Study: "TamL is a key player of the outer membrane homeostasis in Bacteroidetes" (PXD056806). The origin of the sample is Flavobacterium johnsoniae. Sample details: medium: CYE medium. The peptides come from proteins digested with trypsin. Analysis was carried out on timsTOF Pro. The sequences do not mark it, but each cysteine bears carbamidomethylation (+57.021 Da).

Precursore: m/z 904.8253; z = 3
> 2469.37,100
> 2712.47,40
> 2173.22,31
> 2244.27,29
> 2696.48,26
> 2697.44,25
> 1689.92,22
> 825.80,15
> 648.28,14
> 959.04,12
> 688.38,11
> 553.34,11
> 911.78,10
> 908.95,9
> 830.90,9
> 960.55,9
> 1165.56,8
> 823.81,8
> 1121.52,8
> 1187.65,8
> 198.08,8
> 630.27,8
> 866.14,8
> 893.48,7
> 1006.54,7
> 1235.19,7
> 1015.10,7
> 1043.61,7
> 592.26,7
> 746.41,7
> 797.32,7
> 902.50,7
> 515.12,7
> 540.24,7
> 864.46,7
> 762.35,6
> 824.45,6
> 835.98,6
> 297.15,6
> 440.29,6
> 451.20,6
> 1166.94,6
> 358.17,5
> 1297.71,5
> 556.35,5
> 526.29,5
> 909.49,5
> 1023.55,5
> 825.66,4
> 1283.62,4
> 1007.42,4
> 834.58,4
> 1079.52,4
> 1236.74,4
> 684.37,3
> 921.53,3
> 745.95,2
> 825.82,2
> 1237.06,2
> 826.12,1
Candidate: ENPQASGILISIPSKPADPIGAFVYK
Certainty: high, 90%
Calculated mass: 2711.4534 Da | Share of listed intensity explained: 47% | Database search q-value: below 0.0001 | Measured neutral mass: 2711.454 Da | Residues whose order the peaks leave open: E1-N2, P3-Q4, S11-I20, G21-K26
Peak labels:
  2469.37 y24
  2712.47 parent
  2173.22 y21
  2244.27 y22
  1689.92 y16
  688.38 y13-NH3++
  893.48 y17-NH3++
  1006.54 b10-NH3
  1235.19 y24++
  1015.10 y19++
  1043.61 y20++
  540.24 b5
  297.15 internal-PQA
  451.20 b4-H2O
  1023.55 b10
  684.37 y6